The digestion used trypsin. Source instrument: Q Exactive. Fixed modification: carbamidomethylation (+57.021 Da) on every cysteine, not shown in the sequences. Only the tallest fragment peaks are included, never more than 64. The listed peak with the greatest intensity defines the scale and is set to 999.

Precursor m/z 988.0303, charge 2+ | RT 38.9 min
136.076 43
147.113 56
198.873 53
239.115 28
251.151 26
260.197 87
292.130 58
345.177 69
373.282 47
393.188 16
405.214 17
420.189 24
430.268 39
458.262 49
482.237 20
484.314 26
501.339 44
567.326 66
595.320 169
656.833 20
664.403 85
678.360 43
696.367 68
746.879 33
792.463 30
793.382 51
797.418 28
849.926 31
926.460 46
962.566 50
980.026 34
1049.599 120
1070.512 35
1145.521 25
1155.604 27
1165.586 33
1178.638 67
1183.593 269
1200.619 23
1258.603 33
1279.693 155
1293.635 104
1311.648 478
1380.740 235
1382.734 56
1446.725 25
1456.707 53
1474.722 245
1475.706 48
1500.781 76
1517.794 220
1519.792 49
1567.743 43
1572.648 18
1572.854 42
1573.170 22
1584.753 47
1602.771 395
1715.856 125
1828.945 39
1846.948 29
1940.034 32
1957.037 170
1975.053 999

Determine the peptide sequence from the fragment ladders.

A neutral mass of 1974.046 Da follows from the precursor at m/z 988.0303 with charge 2+.

y ions in order from the C-terminus, measured from water plus a proton (19.018):
y1 147.113: +128.095 = K
y2 260.197: +113.084 = L/I
y3 373.282: +113.085 = L/I
y4 501.339: +128.057 = Q
y5 664.403: +163.064 = Y
y6 792.463: +128.060 = Q
y8 962.566: +170.103 = tentatively A + V, or G + L/I, order unknown
y9 1049.599: +87.033 = S
y10 1178.638: +129.039 = E
y11 1279.693: +101.055 = T
y12 1380.740: +101.047 = T
y13 1517.794: +137.054 = H
y? 1846.948: +329.154 = a stretch that the mass alone does not identify
MH+ exceeds the last y ion by 128.11, corresponding to K

b-ion ladder, read starting at the N-terminus, from a single proton (1.007):
b? 345.177: +344.170 = a stretch that the mass alone does not identify
b? 458.262: +113.085 = L/I
b? 595.320: +137.058 = H
b? 696.367: +101.047 = T
b? 797.418: +101.051 = T
b? 926.460: +129.042 = E
b? 1070.512: +144.052 = tentatively G + S, order unknown
b? 1183.593: +113.081 = L/I
b? 1311.648: +128.055 = Q
b? 1474.722: +163.074 = Y
b? 1602.771: +128.049 = Q
b? 1715.856: +113.085 = L/I
b? 1828.945: +113.089 = L/I
The last b ion falls 128.10 short of MH+ minus water, which corresponds to K

Joining the ladders at b 345.177 and y 1846.948: 216.06 = tentatively D + T, or E + S, order unknown
Joining the ladders at b 1070.512 and y 962.566: 57.02 = G

Sequence with mass gaps: K[gap 216.06]LHTTESGLQYQLLK. Leu and Ile weigh the same, so both are written L.

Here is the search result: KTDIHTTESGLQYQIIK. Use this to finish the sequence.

The gap of 216.06 is TD, calculated 216.075.
The whole peptide comes to 1974.042 Da, against 1974.046 measured.

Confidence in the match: confident
What each peak is: {"imm Y": 136.08, "y1": 147.11, "internal HT": 239.12, "internal IH": 251.15, "y2": 260.20, "internal QY": 292.13, "b3": 345.18, "y3": 373.28, "internal LQY": 405.21, "internal QYQ": 420.19, "a4": 430.27, "b4": 458.26, "y4-NH3": 484.31, "y4": 501.34, "a5": 567.33, "b5": 595.32, "y5": 664.40, "b6-H2O": 678.36, "b6": 696.37, "y6": 792.46, "b14-NH3^2": 793.38, "b7": 797.42, "b15-NH3^2": 849.93, "b8": 926.46, "y8": 962.57, "y9": 1049.60, "b10": 1070.51, "a11": 1155.60, "b11-H2O": 1165.59, "y10": 1178.64, "b11": 1183.59, "y11": 1279.69, "b12-H2O": 1293.64, "b12": 1311.65, "y12": 1380.74, "a13": 1446.73, "b13-H2O": 1456.71, "b13": 1474.72, "y13-NH3": 1500.78, "y13": 1517.79, "b14-H2O": 1584.75, "b14": 1602.77, "b15": 1715.86, "b16": 1828.95, "y16": 1846.95, "precursor": 1975.05}